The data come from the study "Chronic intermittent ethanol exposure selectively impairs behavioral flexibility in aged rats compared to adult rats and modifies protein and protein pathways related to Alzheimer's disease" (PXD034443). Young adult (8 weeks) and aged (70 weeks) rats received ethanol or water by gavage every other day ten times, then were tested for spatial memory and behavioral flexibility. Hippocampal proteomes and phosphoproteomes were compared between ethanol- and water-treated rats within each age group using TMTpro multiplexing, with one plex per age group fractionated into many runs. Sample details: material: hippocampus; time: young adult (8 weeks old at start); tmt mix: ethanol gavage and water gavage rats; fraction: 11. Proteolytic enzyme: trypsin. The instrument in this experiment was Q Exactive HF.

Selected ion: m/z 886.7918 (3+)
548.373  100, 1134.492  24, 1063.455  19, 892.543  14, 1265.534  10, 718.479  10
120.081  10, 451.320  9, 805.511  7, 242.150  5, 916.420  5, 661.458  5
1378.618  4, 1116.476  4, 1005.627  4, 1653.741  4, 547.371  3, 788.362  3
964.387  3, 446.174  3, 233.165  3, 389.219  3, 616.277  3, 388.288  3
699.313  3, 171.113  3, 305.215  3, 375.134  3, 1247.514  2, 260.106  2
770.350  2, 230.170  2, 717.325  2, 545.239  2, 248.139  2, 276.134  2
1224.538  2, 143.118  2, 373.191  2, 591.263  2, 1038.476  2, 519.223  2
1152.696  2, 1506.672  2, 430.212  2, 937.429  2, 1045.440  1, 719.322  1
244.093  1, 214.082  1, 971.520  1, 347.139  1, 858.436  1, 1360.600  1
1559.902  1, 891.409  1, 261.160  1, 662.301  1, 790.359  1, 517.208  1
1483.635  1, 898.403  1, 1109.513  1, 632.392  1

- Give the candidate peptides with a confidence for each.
  #1 VAMQDATAQM[Oxidation]AMLQFISSGLPK[TMTpro] [99%]

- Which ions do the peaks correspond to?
  120.081  F immonium
143.118  a2
171.113  b2
233.165  internal FI-CO
242.150  internal LQ
244.093  internal QD
248.139  internal QF-CO
260.106  internal MQ
261.160  internal FI
276.134  internal QF
305.215  cleaved tag
347.139  internal AQM[Oxidation]
373.191  internal MLQ
375.134  internal MQD
389.219  internal LQF
430.212  b4
446.174  internal AMQD
451.320  y1
545.239  b5
548.373  y2
616.277  b6
661.458  y3
699.313  b7-H2O
717.325  b7
718.479  y4
770.350  b8-H2O
788.362  b8
805.511  y5
892.543  y6
898.403  b9-H2O
916.420  b9
971.520  y15^2
1005.627  y7
1045.440  b10-H2O
1063.455  b10
1116.476  b11-H2O
1134.492  b11
1152.696  y8
1247.514  b12-H2O
1265.534  b12
1360.600  b13-H2O
1378.618  b13
1506.672  b14
1653.741  b15

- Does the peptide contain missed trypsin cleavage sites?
  It has none.

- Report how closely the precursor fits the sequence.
  The calculated m/z equals 886.7923; accordingly, the error equals -0.6 ppm.